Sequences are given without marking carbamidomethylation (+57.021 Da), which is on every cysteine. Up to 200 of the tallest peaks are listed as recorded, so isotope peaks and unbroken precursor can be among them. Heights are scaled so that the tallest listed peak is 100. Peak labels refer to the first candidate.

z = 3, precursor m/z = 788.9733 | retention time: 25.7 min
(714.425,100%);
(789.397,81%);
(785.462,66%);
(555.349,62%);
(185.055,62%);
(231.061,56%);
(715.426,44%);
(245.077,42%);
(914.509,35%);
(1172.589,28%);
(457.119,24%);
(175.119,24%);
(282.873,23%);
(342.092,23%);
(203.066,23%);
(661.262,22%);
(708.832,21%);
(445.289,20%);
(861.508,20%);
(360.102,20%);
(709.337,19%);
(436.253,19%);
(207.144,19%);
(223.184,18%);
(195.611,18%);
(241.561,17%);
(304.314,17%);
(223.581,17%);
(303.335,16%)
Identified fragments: 175.119 y1+ +R | 445.289 y4+ +AAK | 714.425 y7+ +PAT | 785.462 y8+ +A | 914.509 y9+ +E | 1172.589 y11+ +EE | 708.832 y13++ +DE | 231.061 b2+ +DD | 360.102 b3+ +E | 342.092 b3-H2O+ | 457.119 b4-H2O+ | 203.066 a2+ | 245.077 DE internal | 709.337 y13++ M+1 | 715.426 y7+ M+1
Assignment: DDEDDEDDDEEEEAPATAAKR
Confidence: 90%
Other contenders: none
Elemental formula: C91H137N25O49; Calculated monoisotopic mass: 2363.8997 Da; Bonds covered: 9 of 20; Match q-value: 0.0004; Precursor neutral mass: 2363.898 Da; Order taken from the database: D4-D8, D9-E10, P15-T17, A18-K20

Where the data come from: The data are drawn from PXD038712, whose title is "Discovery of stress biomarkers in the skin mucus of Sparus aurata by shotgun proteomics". The analysed material came from Sparus aurata. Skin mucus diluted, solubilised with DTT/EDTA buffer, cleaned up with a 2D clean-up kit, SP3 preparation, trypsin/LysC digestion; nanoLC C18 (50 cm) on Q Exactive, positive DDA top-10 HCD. Sample details: material: skin mucus; treatment: hypoxia. For digestion, trypsin was used. Tandem mass spectra were obtained on Q Exactive.